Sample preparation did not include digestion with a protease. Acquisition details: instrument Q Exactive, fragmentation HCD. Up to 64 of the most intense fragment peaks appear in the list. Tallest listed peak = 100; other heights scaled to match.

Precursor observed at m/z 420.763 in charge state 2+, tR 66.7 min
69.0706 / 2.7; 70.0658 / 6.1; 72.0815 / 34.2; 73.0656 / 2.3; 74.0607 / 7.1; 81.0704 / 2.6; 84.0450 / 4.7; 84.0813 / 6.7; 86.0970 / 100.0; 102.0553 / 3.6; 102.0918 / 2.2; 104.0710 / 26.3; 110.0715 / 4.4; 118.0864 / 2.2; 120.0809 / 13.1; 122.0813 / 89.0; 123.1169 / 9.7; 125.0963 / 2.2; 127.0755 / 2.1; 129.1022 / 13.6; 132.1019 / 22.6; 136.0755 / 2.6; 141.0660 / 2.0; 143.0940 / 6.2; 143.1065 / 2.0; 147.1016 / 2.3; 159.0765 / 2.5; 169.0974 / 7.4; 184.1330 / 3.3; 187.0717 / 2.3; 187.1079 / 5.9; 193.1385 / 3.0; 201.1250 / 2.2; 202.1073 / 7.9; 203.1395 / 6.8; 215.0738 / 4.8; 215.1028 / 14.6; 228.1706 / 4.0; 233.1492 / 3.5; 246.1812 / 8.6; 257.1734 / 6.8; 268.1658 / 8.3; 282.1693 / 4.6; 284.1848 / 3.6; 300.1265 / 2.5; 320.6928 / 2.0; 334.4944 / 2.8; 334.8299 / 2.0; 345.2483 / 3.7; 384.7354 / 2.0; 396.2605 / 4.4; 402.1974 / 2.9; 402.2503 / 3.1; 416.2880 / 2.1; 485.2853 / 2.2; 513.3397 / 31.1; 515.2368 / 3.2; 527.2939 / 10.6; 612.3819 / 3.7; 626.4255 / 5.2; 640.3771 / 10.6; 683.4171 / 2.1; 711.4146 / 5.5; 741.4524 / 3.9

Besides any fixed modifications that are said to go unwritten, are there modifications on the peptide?
No modification to report.

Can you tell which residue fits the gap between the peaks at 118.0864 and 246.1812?
Delta = 128.0948; match: lysine (K) (residue mass 128.0950).

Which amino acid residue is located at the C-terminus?
Valine, V.

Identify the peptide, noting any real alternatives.
VDIPAVKV - 0.99

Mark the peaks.
70.0658 (P immonium), 72.0815 (V immonium), 84.0813 (K-NH3 immonium), 86.0970 (L/I immonium), 118.0864 (y1), 187.1079 (a2), 215.1028 (b2), 228.1706 (y2-H2O), 246.1812 (y2), 257.1734 (y5++), 268.1658 (internal-PAV), 345.2483 (y3), 396.2605 (internal-PAVK), 416.2880 (y4), 513.3397 (y5), 626.4255 (y6), 741.4524 (y7)

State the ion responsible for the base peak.
m/z 86.0970 corresponds to L/I immonium, i.e. the immonium ion of leucine or isoleucine.

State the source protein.
DNA-directed RNA polymerase III subunit RPC4 (POLR3D, P05423), residues 212 to 219.

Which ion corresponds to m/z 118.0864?
At m/z 118.0864: y1, corresponding to the last residue (V), charge 1+.